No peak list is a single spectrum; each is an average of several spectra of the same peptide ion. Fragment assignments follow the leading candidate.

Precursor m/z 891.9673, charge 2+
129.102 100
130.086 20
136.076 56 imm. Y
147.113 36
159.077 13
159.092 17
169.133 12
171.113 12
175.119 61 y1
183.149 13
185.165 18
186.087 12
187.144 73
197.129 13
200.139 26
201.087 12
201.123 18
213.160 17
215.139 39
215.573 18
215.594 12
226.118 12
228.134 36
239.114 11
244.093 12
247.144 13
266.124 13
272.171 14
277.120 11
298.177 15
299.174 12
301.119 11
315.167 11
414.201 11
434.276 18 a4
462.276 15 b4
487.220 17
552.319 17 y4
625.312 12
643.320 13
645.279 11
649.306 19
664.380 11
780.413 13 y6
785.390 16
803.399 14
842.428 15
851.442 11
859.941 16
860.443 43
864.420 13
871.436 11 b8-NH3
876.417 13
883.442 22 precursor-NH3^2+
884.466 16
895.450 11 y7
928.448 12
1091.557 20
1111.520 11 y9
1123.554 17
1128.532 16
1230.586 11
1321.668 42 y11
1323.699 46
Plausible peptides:
* KLGYPITDDLDIYTR, probability 90%
Formula: C81H127N19O26
Calculated monoisotopic mass: 1781.9200 Da
Species: Escherichia coli

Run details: Sample organism: Escherichia coli. Fragmentation: HCD.